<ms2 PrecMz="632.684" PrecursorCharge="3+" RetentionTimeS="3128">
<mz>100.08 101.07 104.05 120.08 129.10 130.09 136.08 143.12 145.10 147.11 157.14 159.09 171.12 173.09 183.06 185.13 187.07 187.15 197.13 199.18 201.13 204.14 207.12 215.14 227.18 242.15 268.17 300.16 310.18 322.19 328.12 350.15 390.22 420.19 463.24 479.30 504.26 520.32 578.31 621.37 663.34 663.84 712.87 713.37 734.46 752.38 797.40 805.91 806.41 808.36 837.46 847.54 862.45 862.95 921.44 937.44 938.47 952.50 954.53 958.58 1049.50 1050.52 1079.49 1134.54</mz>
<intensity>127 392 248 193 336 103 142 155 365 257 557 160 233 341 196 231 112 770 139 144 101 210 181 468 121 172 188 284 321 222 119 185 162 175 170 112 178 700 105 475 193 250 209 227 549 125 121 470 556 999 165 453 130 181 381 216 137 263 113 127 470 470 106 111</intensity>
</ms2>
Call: KGYTQDDLQILTPIYK (very strong, 99%)
PTMs: none
Formula: C87H138N20O27
Bond coverage: 9 of 15
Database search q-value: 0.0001
Residues the ladder does not order: K1-Q5, P13-I14
Peaks accounted for: 101.07 (imm. Q) | 129.10 (y_1-H2O) | 130.09 (y_1-NH3) | 136.08 (imm. Y) | 147.11 (y_1) | 310.18 (y_2) | 479.30 (y_8-H2O++) | 520.32 (y_4) | 578.31 (b_5) | 621.37 (y_5) | 734.46 (y_6) | 808.36 (b_7) | 847.54 (y_7) | 921.44 (b_8) | 958.58 (y_8-NH3) | 1049.50 (b_9)

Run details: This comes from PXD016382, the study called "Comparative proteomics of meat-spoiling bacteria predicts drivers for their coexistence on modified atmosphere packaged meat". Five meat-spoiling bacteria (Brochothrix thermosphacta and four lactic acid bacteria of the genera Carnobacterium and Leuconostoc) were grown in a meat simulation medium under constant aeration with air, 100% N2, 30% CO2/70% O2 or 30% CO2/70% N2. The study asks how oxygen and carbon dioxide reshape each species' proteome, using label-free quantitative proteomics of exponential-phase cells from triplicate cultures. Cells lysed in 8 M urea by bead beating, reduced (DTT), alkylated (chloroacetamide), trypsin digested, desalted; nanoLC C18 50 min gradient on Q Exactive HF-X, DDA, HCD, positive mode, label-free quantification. Experimental condition: material: bacterial cells; medium: meat simulation medium; time: exponential growth phase. Digestion protease: trypsin. Acquired on Q Exactive HF-X with HCD.